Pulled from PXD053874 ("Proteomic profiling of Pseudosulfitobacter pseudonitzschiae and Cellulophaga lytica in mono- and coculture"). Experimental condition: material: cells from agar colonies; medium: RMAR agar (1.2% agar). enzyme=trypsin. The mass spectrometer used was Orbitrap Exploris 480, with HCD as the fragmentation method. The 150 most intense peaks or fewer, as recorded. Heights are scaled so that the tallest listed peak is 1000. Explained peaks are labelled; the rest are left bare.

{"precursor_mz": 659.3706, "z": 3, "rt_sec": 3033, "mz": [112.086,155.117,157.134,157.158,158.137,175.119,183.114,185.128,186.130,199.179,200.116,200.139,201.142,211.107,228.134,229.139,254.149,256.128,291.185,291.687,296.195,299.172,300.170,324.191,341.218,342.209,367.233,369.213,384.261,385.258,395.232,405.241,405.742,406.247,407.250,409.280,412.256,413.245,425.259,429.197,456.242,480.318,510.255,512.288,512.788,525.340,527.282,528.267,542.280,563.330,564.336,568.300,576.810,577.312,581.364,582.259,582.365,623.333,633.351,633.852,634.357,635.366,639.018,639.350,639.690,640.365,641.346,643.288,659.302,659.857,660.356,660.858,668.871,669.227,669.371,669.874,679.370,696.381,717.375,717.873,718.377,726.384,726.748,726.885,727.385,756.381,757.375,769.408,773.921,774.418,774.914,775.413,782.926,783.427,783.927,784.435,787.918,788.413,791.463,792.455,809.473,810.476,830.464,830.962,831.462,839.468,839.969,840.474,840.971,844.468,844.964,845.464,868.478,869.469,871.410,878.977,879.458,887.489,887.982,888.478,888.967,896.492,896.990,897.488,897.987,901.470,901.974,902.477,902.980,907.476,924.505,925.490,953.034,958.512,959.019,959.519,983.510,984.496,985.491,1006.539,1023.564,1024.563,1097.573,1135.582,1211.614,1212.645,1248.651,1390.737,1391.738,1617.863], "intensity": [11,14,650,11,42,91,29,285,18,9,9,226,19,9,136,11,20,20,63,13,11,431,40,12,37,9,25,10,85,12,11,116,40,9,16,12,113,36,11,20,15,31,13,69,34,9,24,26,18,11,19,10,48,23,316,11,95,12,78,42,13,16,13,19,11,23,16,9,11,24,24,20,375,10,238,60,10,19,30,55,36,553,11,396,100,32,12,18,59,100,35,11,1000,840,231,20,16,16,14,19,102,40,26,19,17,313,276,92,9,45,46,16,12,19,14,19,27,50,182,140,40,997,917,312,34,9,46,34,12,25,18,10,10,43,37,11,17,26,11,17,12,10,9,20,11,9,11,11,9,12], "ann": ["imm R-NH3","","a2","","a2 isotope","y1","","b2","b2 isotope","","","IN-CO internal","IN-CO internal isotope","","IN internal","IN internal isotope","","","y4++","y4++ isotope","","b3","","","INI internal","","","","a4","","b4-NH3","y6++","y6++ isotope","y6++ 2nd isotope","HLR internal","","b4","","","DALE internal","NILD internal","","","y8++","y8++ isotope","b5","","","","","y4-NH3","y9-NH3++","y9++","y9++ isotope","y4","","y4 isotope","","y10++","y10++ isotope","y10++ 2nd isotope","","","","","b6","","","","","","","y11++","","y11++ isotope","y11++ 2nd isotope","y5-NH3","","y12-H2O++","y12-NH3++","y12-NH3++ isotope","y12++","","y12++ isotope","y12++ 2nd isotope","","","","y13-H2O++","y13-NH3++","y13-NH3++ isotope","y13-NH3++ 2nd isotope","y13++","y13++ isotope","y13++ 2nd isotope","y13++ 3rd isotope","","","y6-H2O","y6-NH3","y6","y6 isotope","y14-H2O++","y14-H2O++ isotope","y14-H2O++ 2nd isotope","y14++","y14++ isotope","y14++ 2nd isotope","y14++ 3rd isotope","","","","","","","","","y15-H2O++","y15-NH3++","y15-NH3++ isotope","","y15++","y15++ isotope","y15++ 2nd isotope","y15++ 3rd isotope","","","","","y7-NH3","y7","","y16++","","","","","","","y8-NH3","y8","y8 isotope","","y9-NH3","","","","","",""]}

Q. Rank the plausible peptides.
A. AINILDALEVDLDHLRR
ID confidence: 0.99

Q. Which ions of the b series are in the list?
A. b2, b3, b4, b5 and b6.

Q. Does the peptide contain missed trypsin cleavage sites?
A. Uncut after R16; total 1.